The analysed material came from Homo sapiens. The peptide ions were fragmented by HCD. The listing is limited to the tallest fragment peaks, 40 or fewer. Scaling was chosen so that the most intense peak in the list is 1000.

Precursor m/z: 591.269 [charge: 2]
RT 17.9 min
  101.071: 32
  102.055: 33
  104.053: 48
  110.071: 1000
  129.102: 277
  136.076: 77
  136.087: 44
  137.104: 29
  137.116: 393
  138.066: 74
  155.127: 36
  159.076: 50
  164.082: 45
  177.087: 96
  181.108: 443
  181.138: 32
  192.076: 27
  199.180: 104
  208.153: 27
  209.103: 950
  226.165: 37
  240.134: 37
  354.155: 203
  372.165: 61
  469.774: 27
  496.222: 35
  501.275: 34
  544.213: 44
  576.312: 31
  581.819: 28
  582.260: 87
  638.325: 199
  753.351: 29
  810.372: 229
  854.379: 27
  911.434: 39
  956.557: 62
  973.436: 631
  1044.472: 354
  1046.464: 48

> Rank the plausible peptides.
HAYGDQYRAT
Probability: 0.99

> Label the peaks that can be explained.
y(5)+: 638.325
y(6)+: 753.351
y(7)+: 810.372
y(8)+: 973.436
y(9)+: 1044.472
b(2)+: 209.103
b(3)+: 372.165
b(5)+: 544.213
b(8)++: 496.222
y(1)-H2O+: 102.055
b(3)-H2O+: 354.155
a(2)+: 181.108
parent-H2O++: 582.260
immonium Q: 101.071
immonium H: 110.071
immonium Y: 136.076

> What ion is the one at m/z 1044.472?
Identity of m/z 1044.472: y(9)+ - the last 9 residues (AYGDQYRAT), charge 1+.

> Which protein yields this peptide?
Isocitrate dehydrogenase [NADP] cytoplasmic (IDH1, O75874), residues 133 to 142.